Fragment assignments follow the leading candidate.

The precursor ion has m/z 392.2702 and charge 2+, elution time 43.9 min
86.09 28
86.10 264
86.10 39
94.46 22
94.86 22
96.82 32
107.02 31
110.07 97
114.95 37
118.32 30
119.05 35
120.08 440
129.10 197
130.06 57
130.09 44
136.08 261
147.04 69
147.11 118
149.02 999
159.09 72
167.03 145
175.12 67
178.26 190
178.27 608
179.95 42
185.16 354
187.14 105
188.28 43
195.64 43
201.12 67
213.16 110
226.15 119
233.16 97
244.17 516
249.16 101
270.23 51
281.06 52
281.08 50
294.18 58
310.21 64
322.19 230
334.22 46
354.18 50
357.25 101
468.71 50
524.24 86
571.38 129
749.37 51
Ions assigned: 86.10 [immonium L/I], 129.10 [y1-H2O], 130.09 [y1-NH3], 147.11 [y1], 185.16 [a2], 213.16 [b2], 226.15 [y2-H2O], 244.17 [y2], 334.22 [y6-NH3++], 357.25 [y3], 571.38 [y5]
ID: VLTIIPK, 0.90
Modified residues: none
Calculated mass: 782.5266 Da
Bond coverage: 4 of 6
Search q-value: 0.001
Neutral mass: 782.526 Da
Order taken from the database: V1-L2, T3-I4

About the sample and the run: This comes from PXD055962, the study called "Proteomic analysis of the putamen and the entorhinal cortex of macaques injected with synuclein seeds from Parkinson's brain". Conditions of this sample: organism: Papio (baboon). Proteins were cut into peptides with trypsin. Mass spectrometer: Orbitrap Fusion Lumos. Fragmentation method: HCD.